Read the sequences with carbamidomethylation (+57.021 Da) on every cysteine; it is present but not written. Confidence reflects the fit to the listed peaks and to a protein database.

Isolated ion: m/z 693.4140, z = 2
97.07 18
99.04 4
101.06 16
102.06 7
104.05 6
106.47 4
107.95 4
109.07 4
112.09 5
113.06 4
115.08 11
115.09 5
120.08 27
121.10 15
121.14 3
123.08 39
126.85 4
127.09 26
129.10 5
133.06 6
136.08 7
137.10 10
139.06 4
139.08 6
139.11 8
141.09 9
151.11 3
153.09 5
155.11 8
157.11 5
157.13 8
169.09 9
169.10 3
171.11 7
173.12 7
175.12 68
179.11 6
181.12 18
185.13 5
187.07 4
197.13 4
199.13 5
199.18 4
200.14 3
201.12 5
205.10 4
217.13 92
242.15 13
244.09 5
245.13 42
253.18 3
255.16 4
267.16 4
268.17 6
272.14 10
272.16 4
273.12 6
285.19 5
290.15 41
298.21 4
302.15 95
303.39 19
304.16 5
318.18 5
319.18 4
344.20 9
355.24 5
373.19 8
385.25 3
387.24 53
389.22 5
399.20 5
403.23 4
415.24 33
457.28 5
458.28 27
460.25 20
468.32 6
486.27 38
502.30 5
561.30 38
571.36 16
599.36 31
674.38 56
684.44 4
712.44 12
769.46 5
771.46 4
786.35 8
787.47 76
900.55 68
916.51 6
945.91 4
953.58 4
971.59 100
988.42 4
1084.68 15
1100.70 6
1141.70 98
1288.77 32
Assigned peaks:
112.09	R-NH3 immonium
120.08	F immonium
157.11	y1-H2O
157.13	internal LA-CO
171.11	internal GL
175.12	y1
185.13	internal LA
205.10	internal FG
217.13	a2
242.15	internal GLA
245.13	b2
272.14	y2-H2O
272.16	internal ITG
273.12	y2-NH3
290.15	y2
298.21	internal LAL
302.15	b3
318.18	internal FGL
355.24	internal GLAL
385.25	internal LITG
387.24	a4
389.22	internal FGLA
403.23	y3
415.24	b4
458.28	a5
460.25	y4
486.27	b5
561.30	y5
571.36	a6
599.36	b6
674.38	y6
684.44	a7
712.44	b7
769.46	y7-H2O
787.47	y7
900.55	y8
953.58	y9-H2O
971.59	y9
1084.68	y10
1141.70	y11
1288.77	y12
Putative peptide: PFGLALLITGIDR
Conf.: 99%
Mods: none
Formula: C65H108N16O17
Calculated mass: 1384.8078 Da
Explained intensity: 73%
Bonds covered: 12 of 12
Protein: Proteasome subunit alpha (psmA, Q6M0L9)

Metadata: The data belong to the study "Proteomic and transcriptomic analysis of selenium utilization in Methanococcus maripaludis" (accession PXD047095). The sample derives from Methanococcus maripaludis. Cell pellets lysed in urea/thiourea, reduced with DTT, alkylated with iodoacetamide, trypsin digested, ZipTip C18 desalted; nanoLC on Acclaim PepMap C18 with label-free DDA on a Q Exactive HF via NanoMate. Sample details: strain: JJ (DSM 2067); genome: CP026606; material: cells; medium: McSe medium. The enzyme used for digestion was trypsin. How were the ions fragmented? By HCD.